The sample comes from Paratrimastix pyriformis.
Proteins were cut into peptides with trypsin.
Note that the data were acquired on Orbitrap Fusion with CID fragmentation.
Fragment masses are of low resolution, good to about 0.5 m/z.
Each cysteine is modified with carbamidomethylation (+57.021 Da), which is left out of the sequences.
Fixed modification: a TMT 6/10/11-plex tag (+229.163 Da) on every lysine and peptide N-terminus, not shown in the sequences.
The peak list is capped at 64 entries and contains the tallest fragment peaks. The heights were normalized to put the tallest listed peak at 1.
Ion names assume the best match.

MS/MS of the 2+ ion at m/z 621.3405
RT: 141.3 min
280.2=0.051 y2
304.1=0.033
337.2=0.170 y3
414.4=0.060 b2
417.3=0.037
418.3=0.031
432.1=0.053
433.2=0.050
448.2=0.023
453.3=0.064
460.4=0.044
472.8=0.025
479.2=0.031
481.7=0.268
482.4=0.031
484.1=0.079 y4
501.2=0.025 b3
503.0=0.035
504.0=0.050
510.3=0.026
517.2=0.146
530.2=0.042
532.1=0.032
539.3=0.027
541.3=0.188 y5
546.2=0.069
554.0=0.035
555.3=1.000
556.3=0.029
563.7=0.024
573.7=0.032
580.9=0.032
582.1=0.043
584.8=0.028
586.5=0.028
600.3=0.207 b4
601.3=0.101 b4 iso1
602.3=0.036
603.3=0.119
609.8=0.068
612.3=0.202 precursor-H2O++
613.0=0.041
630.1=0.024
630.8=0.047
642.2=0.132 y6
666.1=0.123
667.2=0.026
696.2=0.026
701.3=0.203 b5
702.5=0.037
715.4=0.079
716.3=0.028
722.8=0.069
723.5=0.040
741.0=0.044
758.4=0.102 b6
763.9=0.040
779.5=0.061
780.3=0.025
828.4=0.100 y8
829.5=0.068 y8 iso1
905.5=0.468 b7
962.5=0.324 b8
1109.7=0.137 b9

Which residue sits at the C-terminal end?
Asparagine, N.

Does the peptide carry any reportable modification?
The answer is no.

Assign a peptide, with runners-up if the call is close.
LASVTGFGFN 0.99

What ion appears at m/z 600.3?
Ion: b4. m/z: 600.3. Corresponds to the first 4 residues (LASV), charge 1+.

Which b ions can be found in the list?
b2, b3, b4, b5, b6, b7, b8 and b9.

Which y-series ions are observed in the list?
y2, y3, y4, y5, y6 and y8.

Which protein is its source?
Narbonolide/10-deoxymethynolide synthase PikA1 (PAPYR_8948, A0ABQ8U9J5), residues 8334 to 8343.